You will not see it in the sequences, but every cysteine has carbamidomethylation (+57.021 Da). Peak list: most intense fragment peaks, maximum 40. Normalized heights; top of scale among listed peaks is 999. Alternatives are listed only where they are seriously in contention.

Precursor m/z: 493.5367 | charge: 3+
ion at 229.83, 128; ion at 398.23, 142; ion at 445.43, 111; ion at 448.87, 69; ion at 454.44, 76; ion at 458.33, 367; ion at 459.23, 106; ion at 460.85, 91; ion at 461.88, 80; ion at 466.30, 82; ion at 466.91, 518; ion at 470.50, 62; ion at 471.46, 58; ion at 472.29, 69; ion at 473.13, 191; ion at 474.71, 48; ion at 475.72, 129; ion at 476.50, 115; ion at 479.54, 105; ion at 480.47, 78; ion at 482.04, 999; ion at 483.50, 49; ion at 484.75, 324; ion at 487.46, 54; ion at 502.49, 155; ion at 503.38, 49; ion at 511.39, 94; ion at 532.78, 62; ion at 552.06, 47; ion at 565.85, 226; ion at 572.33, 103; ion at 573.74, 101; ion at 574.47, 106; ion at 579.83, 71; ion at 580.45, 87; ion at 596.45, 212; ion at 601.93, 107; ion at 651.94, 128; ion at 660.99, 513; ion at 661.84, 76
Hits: {"GTEYHDGM(+15.99)NPEGR": "90%"}
Mods: oxidation on M8
Chemical formula: C59H87N19O24S
Error: -0.6 ppm
Explained intensity: 27%
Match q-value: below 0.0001
Neutral mass: 1477.588 Da
Peak labels: 458.33 = y4 | 229.83 = y4^2 | 572.33 = y5 | 596.45 = y10^2 | 660.99 = y11^2 | 474.71 = y12^3 | 454.44 = b8^2 | 511.39 = b9^2 | 459.23 = y4 13C

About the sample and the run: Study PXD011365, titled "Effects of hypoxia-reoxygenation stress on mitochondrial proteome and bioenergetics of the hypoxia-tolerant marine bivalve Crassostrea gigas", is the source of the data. Source species: Magallana gigas. Conditions of this sample: material: gill mitochondria; extract: phosphoprotein-enriched mitochondrial proteins. The sample was digested using trypsin. Fragments were measured at unit resolution, so match them within 0.5 m/z.